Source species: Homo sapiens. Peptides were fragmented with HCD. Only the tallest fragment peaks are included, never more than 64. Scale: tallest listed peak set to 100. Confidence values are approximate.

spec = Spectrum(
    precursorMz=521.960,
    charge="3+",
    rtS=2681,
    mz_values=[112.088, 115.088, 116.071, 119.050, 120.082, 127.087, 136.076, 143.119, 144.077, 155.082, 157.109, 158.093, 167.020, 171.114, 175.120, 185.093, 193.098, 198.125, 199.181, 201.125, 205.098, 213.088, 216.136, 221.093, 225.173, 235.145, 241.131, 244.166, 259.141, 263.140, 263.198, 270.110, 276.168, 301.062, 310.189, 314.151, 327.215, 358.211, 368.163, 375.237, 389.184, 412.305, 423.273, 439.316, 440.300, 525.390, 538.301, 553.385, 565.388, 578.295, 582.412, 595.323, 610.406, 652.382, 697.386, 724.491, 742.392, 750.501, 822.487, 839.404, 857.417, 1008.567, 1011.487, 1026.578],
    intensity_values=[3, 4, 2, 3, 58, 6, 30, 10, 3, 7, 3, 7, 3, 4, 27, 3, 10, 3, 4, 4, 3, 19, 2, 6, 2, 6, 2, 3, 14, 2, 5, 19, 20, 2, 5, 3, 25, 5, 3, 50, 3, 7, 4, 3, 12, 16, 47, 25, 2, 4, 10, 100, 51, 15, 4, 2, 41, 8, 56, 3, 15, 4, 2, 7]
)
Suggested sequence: [Acetyl]-KRILGPDFGYVTR
Certainty: confident
Modified residues: acetylation on the N-terminus; Chemical formula: C72H114N20O19; Monoisotopic mass: 1562.8569 Da; Bond coverage: 12 of 12; Precursor neutral mass: 1562.858 Da; Residues the ladder does not order: none
Annotated peaks: y1 at 175.12 | y2 at 276.17 | y3 at 375.24 | y4 at 538.30 | y5 at 595.32 | y6 at 742.39 | y7 at 857.42 | y9 at 1011.49 | y12++ at 697.39 | b1 at 171.11 | b2 at 327.22 | b3 at 440.30 | b4 at 553.39 | b5 at 610.41 | b7 at 822.49 | b9 at 1026.58 | y1-H2O at 157.11 | y1-NH3 at 158.09 | y2-NH3 at 259.14 | y3-NH3 at 358.21 | y5-NH3 at 578.30 | y7-H2O at 839.40 | b2-NH3 at 310.19 | b3-NH3 at 423.27 | b9-H2O at 1008.57 | a1 at 143.12 | a3 at 412.31 | a4 at 525.39 | a5 at 582.41 | internal GP-CO at 127.09 | internal GP at 155.08 | internal PD-CO at 185.09 | internal GY-CO at 193.10 | internal VT at 201.13 | internal FG at 205.10 | internal PD at 213.09 | internal GY at 221.09 | internal YV-CO at 235.15 | internal YV at 263.14 | internal GPD at 270.11 | internal FGY at 368.16 | immonium R-NH3 at 112.09 | immonium F at 120.08 | immonium Y at 136.08